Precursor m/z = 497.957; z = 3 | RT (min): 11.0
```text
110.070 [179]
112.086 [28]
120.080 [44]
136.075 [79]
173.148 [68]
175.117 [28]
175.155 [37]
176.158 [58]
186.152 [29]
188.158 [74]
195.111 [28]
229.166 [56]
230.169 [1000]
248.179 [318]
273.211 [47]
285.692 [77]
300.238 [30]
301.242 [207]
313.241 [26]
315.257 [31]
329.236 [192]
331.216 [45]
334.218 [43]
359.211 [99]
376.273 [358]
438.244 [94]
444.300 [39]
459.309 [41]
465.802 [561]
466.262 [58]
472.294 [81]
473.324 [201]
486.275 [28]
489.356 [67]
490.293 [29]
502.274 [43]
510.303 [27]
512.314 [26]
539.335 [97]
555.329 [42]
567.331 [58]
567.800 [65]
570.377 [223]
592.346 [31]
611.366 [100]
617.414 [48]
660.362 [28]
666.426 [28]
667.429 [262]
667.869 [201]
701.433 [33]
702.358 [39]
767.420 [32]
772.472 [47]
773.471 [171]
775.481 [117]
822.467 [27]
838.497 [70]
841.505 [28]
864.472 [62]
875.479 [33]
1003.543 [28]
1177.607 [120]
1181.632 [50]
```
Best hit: [TMT6plex]-EIRPGGNYK[TMT6plex]
How sure: confident
Elemental formula: C61[13C]8H112N16[15N]2O18 | Theoretical neutral mass: 1490.8611 Da | Order not fixed by the main ion series: G5-N7
Peak labels:
m/z 376.27: y_1
m/z 539.34: y_2
m/z 767.42: y_5
m/z 864.47: y_6
m/z 567.33: y_8(2+)
m/z 359.21: b_1
m/z 472.29: b_2
m/z 1003.54: y_7-NH3
m/z 502.27: y_7-NH3(2+)
m/z 611.37: b_3-NH3
m/z 822.47: b_6-NH3
m/z 331.22: a_1
m/z 444.30: a_2
m/z 112.09: imm R-NH3
m/z 136.08: imm Y
m/z 230.17: tag ion

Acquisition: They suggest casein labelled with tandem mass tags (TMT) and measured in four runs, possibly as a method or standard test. Digested with trypsin. Fragmentation was carried out by HCD.